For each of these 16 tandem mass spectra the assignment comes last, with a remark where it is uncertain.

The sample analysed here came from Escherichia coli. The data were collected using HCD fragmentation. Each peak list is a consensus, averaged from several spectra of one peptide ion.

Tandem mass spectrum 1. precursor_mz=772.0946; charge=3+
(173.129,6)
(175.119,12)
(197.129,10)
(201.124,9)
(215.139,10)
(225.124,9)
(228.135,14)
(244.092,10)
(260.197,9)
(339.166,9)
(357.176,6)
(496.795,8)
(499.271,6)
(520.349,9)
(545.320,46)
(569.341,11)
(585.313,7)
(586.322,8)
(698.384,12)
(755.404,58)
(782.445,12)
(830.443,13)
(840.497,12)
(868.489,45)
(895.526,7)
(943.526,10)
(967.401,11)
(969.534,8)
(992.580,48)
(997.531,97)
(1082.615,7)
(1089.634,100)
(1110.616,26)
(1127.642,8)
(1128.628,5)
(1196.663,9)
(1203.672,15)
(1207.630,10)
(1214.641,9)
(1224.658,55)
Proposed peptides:
  RLGIEEGIELN[Deamidated]PPLFDLFLK	very high, 99%
Mods: deamidation on N11
Chemical formula: C109H172N24O31
Bond coverage: 12 of 19
Fragment matches:
mz,ion
260.20,y2
496.80,y8++
499.27,b9++
520.35,y4
545.32,y9++
569.34,b5
586.32,internal PLFDL
698.38,b6
755.40,b7
782.45,y6
840.50,a8
868.49,b8
895.53,y7
969.53,a9
992.58,y8
997.53,b9
1082.62,a10
1089.63,y9
1110.62,b10
1207.63,b11-H2O

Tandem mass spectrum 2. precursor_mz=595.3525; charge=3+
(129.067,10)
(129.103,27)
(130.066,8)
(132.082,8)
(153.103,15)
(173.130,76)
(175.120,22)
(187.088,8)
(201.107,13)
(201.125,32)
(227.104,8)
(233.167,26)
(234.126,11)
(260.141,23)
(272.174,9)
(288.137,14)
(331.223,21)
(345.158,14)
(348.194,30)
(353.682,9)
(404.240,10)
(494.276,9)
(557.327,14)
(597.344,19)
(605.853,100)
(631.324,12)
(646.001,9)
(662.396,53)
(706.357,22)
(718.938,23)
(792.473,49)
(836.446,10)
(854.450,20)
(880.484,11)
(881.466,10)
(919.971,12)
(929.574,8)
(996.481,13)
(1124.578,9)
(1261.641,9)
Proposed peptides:
  SIFILPPSKIELDRR	very high, 99%
Mods: none
Chemical formula: C82H138N22O22
Bond coverage: 7 of 14
Fragment matches:
mz,ion
173.13,a2
175.12,y1
201.13,b2
331.22,y2
348.19,b3
557.33,y9++
597.34,y10-NH3++
605.85,y10++
662.40,y11++
718.94,y12++
792.47,y13++

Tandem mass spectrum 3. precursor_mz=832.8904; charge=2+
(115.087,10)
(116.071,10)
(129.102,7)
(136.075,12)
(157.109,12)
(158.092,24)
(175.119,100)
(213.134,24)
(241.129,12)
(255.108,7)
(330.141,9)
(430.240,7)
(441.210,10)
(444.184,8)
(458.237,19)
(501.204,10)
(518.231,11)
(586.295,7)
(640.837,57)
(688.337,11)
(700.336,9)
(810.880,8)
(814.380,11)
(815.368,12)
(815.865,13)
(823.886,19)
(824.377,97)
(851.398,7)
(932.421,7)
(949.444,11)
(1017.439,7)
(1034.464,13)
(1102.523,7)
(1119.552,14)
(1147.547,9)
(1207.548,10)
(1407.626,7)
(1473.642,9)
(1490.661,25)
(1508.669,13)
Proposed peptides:
  RTAEQNNYGIGNGDR	very high, 99%
Mods: none
Chemical formula: C66H105N25O26
Bond coverage: 10 of 14
Fragment matches:
mz,ion
136.08,imm Y
157.11,y1-H2O
158.09,y1-NH3
175.12,y1
241.13,b2-NH3
330.14,y3-NH3
430.24,a4
441.21,b4-NH3
444.18,y4-NH3
458.24,b4
501.20,y5-NH3
518.23,y5
586.30,b5
688.34,y7
700.34,b6
814.38,b7
823.89,parent-H2O++
824.38,parent-NH3++
851.40,y8
1017.44,b9-NH3
1034.46,b9
1119.55,a10
1147.55,b10
1207.55,y11
1407.63,y13
1473.64,b14-NH3
1490.66,b14
1508.67,y14

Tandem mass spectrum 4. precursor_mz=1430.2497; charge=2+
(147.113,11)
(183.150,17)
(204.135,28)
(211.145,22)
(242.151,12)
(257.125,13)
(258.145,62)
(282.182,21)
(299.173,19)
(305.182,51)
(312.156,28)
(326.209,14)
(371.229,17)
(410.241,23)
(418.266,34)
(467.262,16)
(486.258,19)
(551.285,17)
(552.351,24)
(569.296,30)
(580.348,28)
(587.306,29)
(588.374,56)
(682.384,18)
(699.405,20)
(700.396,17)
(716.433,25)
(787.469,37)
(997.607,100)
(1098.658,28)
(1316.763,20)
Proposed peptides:
  SGLLDTLQNN[Deamidated]GVGC[Carbamidomethyl]IAFTPLAQGLLTGK	high, 85%
  SGLLDTLQN[Deamidated]NGVGC[Carbamidomethyl]IAFTPLAQGLLTGK	very low, 15%
The doubt is over which residue is modified.
Mods: deamidation on N10 and carbamidomethylation on C14
Chemical formula: C125H207N33O41S
Bond coverage: 15 of 27
Fragment matches (top candidate):
mz,ion
147.11,y1
183.15,internal PL-CO
204.14,y2
211.15,internal PL
242.15,internal LQ
257.13,internal AQG
258.15,b3
282.18,internal PLA
299.17,internal QGL
305.18,y3
371.23,b4
410.24,internal PLAQ
418.27,y4
467.26,internal PLAQG
486.26,b5
569.30,b6-H2O
580.35,internal PLAQGL
587.31,b6
588.37,y6
682.38,b7-H2O
699.41,y7-NH3
700.40,b7
716.43,y7
787.47,y8
997.61,y10
1098.66,y11
1316.76,y13

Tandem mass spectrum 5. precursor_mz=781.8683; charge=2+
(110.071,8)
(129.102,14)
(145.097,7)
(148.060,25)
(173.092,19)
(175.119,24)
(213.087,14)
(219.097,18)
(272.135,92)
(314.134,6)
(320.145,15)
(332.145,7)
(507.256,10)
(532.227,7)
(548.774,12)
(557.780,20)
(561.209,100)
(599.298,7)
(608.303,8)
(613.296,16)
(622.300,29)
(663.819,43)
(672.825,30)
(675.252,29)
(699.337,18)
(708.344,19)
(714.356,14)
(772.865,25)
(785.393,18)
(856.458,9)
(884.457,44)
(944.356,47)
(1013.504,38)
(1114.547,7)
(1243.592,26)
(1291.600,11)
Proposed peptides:
  RN[Deamidated]AKNEAVETETAE	high, 90%
  RNAKN[Deamidated]EAVETETAE	very low, 10%
The doubt is over which residue is modified.
Mods: deamidation on N2
Chemical formula: C62H103N19O28
Bond coverage: 9 of 13
Fragment matches (top candidate):
mz,ion
145.10,internal TA-CO
148.06,y1
173.09,internal TA
219.10,y2
272.14,b2
314.13,internal TET-H2O
320.15,y3
332.15,internal TET
507.26,b9++
532.23,y5-H2O
548.77,b10-H2O++
557.78,b10++
613.30,b11-H2O++
622.30,b11++
663.82,b12-H2O++
672.83,b12++
699.34,b13-H2O++
708.34,b13++
714.36,b6
772.87,parent-H2O++
785.39,b7
856.46,a8
884.46,b8
1013.50,b9
1114.55,b10
1243.59,b11
1291.60,y12

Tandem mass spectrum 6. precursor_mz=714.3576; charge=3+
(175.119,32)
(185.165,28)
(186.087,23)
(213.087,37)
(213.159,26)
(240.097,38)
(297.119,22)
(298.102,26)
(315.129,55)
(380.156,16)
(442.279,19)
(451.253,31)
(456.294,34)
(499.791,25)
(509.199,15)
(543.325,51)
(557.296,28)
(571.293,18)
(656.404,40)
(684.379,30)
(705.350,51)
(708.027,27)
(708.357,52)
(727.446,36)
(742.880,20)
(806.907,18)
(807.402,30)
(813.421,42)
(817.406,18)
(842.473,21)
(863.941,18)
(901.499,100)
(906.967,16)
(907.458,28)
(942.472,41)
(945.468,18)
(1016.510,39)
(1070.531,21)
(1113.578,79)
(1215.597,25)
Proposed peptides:
  RQQASLEEQNN[Deamidated]DALSPAIR	low, 55%
  RQQASLEEQN[Deamidated]NDALSPAIR	low, 45%
The doubt is over which residue is modified.
Fragment matches (top candidate):
mz,ion
175.12,y1
456.29,y4
543.33,y5
571.29,b5
656.40,y6
684.38,b6
708.36,parent-H2O+++
727.45,y7
813.42,b7
842.47,y8
942.47,b8
1070.53,b9

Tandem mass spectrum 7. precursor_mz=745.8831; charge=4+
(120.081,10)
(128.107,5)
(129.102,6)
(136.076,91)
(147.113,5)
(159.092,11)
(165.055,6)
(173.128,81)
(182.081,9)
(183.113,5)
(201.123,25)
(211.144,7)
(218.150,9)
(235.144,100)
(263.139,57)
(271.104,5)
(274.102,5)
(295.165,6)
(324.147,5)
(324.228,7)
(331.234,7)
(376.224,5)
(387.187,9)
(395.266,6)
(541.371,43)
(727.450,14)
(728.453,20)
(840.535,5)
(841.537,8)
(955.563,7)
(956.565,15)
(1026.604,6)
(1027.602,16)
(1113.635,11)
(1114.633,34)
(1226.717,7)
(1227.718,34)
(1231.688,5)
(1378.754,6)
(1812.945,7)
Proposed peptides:
  SLSNSAATLWHPEAHFDWVRPGIILY	low, 60%
Fragment matches:
mz,ion
120.08,imm F
136.08,imm Y
159.09,imm W
173.13,a2
182.08,y1
183.11,b2-H2O
201.12,b2
295.17,y2
1231.69,y10
1378.75,y11
1812.95,y15

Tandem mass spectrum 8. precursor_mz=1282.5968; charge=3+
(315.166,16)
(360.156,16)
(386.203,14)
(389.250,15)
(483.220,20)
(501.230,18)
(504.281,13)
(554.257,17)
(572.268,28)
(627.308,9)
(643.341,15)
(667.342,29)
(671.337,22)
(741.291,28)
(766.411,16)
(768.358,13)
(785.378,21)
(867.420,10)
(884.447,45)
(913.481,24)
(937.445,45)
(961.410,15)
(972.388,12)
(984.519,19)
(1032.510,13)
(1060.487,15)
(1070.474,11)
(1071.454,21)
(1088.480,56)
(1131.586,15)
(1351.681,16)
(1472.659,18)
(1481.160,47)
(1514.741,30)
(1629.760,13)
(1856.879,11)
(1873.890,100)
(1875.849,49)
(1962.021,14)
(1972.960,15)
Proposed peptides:
  SGVAADAVNVPGGWNN[Deamidated]DTFVPFDYGYFAFVYDKNK	low, 50%
  SGVAADAVNVPGGWN[Deamidated]NDTFVPFDYGYFAFVYDKNK	low, 50%
The doubt is over which residue is modified.
Fragment matches (top candidate):
mz,ion
315.17,b4
360.16,internal PFD
386.20,b5
389.25,y3
483.22,b6-H2O
501.23,b6
504.28,y4
554.26,b7-H2O
572.27,b7
643.34,a8
667.34,y5
671.34,b8
766.41,y6
768.36,b9-NH3
785.38,b9
867.42,b10-NH3
884.45,b10
913.48,y7
937.45,y15++
984.52,y8
1131.59,y9
1351.68,y11
1472.66,y25-H2O++
1514.74,y12
1629.76,y13

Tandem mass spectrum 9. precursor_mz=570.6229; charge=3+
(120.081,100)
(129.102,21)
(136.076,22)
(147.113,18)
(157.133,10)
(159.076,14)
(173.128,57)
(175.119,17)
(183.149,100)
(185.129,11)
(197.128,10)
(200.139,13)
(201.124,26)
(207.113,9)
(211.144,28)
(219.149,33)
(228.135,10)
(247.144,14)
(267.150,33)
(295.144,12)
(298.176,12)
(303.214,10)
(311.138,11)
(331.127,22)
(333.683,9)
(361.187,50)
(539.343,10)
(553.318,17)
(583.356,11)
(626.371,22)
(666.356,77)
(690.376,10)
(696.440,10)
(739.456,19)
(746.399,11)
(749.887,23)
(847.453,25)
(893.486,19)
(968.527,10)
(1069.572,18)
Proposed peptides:
  SIGVC[Carbamidomethyl]N[Deamidated]FQIHHLQR	high, 90%
Mods: carbamidomethylation on C5 and deamidation on N6
Chemical formula: C74H116N24O21S
Bond coverage: 4 of 13
Fragment matches:
mz,ion
120.08,imm F
173.13,a2
175.12,y1
201.12,b2
553.32,y4
690.38,y5

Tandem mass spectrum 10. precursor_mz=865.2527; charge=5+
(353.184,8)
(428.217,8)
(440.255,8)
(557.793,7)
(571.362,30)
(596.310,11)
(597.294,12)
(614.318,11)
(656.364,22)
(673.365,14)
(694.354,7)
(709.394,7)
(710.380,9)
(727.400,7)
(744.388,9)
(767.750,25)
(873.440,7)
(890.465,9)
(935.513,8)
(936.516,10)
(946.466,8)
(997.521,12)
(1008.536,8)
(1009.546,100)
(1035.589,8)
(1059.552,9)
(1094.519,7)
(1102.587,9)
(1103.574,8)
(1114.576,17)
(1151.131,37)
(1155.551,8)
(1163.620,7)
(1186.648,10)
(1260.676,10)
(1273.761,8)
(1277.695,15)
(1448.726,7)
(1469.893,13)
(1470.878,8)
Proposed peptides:
  SLIDNALYGTQQVADTLFAPSVPYANLGLKPSQYDPQKAK	low, 60%
Fragment matches:
mz,ion
571.36,y5
596.31,b6-H2O
597.29,b6-NH3
614.32,b6
673.37,y18+++
709.39,b7-H2O
710.38,b7-NH3
727.40,b7
767.75,y21+++
873.44,b8-NH3
890.47,b8
1009.55,y18++
1102.59,y20++
1151.13,y21++
1186.65,y22++
1260.68,y35+++

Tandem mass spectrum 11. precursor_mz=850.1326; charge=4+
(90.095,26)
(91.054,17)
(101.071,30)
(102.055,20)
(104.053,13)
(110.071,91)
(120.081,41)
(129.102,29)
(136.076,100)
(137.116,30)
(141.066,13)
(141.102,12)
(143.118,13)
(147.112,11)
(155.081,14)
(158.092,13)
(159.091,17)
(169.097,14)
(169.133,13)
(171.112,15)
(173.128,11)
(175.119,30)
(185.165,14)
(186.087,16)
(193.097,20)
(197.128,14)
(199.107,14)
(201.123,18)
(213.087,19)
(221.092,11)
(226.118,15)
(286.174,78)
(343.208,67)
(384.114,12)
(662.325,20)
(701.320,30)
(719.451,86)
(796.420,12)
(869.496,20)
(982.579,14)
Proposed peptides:
  SIGALSPEAHEALAEAMN[Deamidated]SIGGN[Deamidated]SNSGEGGEDPAR	very low, 20%
  SIGALSPEAHEALAEAMN[Deamidated]SIGGNSN[Deamidated]SGEGGEDPAR	very low, 20%
  SIGALSPEAHEALAEAMNSIGGN[Deamidated]SN[Deamidated]SGEGGEDPAR	very low, 20%
The doubt is over which residue is modified.
Fragment matches (top candidate):
mz,ion
102.06,imm E
104.05,imm M
110.07,imm H
158.09,y1-NH3
173.13,a2
175.12,y1
201.12,b2
343.21,y3
701.32,y7

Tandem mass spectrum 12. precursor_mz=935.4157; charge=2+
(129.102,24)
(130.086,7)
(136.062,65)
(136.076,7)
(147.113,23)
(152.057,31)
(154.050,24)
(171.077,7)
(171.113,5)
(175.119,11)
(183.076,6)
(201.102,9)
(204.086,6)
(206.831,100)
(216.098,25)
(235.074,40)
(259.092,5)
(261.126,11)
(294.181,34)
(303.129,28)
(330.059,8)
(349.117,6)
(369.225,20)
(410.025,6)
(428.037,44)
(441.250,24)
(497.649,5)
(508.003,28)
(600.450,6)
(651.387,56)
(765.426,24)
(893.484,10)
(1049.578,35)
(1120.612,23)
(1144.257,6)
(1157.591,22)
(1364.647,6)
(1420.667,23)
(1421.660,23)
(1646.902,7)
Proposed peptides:
  SM[Oxidation]NTGY[Phospho]AGVQNPLFFK	high, 85%
  SM[Oxidation]NT[Phospho]GYAGVQNPLFFK	very low, 15%
The doubt is over which residue is modified.
Mods: oxidation on M2 and phosphorylation on Y6
Chemical formula: C81H121N20O27PS
Bond coverage: 11 of 15
Fragment matches (top candidate):
mz,ion
129.10,y1-H2O
130.09,y1-NH3
136.08,imm Y
147.11,y1
171.08,b2-CH4SO
235.07,b2
294.18,y2
349.12,b3
441.25,y3
651.39,y5
765.43,y6
893.48,y7
1049.58,y9
1120.61,y10
1420.67,y12
1421.66,y12 isotope

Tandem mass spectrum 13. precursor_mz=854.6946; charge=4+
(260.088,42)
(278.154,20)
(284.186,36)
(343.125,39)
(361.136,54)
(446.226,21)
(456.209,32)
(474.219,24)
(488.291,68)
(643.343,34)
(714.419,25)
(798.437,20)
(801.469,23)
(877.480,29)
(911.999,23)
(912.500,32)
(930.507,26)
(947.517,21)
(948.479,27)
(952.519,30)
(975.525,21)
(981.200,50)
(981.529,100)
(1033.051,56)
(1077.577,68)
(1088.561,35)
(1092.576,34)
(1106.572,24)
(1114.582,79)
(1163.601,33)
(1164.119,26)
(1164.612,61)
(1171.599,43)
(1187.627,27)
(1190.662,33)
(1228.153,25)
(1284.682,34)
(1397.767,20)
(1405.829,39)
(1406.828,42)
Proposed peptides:
  SGDTLSAISKQVYGN[Deamidated]ANLYNKIFEANKPMLK	high, 85%
Mods: deamidation on N15
Chemical formula: C152H243N39O48S
Bond coverage: 14 of 30
Fragment matches:
mz,ion
260.09,b3
343.13,b4-H2O
361.14,b4
446.23,a5
456.21,b5-H2O
474.22,b5
488.29,y4
798.44,y13++
801.47,y7
912.00,y15++
912.50,y8-H2O
930.51,y8
947.52,y16++
952.52,y25+++
981.53,y26+++
1077.58,y9
1088.56,b11
1164.61,y20++
1187.63,b12
1190.66,y10

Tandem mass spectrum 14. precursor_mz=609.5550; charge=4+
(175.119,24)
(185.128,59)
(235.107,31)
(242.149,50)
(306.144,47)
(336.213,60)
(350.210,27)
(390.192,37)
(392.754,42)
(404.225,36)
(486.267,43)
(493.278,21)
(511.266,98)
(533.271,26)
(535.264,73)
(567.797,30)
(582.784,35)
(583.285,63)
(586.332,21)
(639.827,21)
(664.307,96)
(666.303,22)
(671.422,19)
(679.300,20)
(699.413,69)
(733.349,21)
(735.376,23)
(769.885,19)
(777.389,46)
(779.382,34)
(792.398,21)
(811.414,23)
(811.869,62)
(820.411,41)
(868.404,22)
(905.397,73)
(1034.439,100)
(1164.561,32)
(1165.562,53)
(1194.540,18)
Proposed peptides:
  RKTEALIFGSHDN[Deamidated]STLEMTQR	high, 90%
Mods: deamidation on N13
Chemical formula: C102H167N31O36S
Bond coverage: 8 of 20
Fragment matches:
mz,ion
175.12,y1
350.21,b6++
404.23,y3
535.26,y4
586.33,b5
664.31,y5
671.42,a6
699.41,b6
777.39,y6
779.38,b14++

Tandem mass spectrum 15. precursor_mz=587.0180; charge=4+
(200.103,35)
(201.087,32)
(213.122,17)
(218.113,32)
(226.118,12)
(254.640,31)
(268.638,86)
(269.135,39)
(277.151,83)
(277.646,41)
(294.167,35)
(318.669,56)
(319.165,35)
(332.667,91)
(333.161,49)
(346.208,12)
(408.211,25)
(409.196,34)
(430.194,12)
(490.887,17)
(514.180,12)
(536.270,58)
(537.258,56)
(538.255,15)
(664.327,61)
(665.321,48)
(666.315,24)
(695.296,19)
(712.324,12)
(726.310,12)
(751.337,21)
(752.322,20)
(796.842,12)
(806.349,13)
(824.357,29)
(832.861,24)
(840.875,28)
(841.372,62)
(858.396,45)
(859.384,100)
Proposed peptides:
  RHNQQPTETEHQPGN[Deamidated]EDKQA	moderate, 80%
  RHN[Deamidated]QQPTETEHQPGNEDKQA	very low, 10%
The doubt is over which residue is modified.
Fragment matches (top candidate):
mz,ion
200.10,y2-H2O
201.09,y2-NH3
218.11,y2
226.12,internal QP
268.64,b4++
269.14,b4++ isotope
294.17,b2
332.67,b5++
346.21,y3
408.21,b3
430.19,y8++
514.18,internal PGN[Deamidated]ED
536.27,b4
538.26,b9-NH3++
664.33,b5
665.32,b5 isotope
666.32,b5 2nd isotope
695.30,internal PTETEH
832.86,y15-NH3++
841.37,y15++
859.38,y8

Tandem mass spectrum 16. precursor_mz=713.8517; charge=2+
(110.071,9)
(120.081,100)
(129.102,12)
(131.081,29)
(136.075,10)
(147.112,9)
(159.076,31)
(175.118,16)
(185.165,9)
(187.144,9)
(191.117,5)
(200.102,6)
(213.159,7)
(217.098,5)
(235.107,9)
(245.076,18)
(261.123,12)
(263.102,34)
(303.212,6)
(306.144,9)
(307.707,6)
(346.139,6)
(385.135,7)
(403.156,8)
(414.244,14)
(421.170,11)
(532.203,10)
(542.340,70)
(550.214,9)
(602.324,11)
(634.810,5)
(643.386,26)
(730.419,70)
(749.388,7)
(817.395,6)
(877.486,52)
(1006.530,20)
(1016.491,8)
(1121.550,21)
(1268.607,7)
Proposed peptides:
  SAFDEFSTPAARK	very high, 99%
Mods: none
Chemical formula: C63H95N17O21
Bond coverage: 9 of 12
Fragment matches:
mz,ion
120.08,imm F
129.10,y1-H2O
131.08,a2
147.11,y1
159.08,b2
217.10,internal FS-H2O
235.11,internal FS
245.08,internal DE
263.10,internal FD
303.21,y2
306.14,b3
403.16,b4-H2O
421.17,b4
532.20,b5-H2O
542.34,y5
550.21,b5
634.81,y11++
643.39,y6
730.42,y7
877.49,y8
1006.53,y9
1121.55,y10
1268.61,y11